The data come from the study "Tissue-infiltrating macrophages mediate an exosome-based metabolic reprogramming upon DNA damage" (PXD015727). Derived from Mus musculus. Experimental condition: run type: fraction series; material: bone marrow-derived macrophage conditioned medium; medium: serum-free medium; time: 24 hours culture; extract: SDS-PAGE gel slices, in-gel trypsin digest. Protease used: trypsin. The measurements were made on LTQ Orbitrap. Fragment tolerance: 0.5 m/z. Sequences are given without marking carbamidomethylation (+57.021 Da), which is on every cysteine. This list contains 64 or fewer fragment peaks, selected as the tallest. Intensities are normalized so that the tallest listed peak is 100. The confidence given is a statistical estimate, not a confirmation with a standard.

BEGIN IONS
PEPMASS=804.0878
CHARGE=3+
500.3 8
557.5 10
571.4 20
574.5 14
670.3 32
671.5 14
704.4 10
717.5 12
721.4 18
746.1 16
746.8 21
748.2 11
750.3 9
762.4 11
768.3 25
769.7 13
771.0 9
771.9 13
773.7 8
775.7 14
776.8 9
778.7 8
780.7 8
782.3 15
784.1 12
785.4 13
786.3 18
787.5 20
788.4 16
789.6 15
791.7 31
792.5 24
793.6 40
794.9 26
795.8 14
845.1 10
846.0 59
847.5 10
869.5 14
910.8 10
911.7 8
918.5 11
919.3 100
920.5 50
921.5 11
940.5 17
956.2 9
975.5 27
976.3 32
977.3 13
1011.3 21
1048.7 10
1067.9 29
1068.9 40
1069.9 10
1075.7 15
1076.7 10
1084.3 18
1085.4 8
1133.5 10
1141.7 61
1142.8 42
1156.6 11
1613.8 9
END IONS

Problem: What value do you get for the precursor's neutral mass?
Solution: Neutral mass: 2409.242 Da; formula: (m/z − 1.00728) × 3.

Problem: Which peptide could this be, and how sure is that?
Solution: {"KFNALFAQGNYSEAAKVAANAPK": "99%"}

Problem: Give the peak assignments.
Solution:
- 500.3: y5
- 571.4: y6
- 670.3: y7
- 704.4: b6-NH3
- 717.5: y14++
- 721.4: b6
- 746.1: y15++
- 762.4: b14-H2O++
- 869.5: y9
- 919.3: y18++
- 940.5: y10
- 956.2: b18++
- 975.5: y19++
- 1011.3: y20++
- 1048.7: b20++
- 1067.9: y21++
- 1084.3: b21++
- 1141.7: y22++
- 1156.6: y12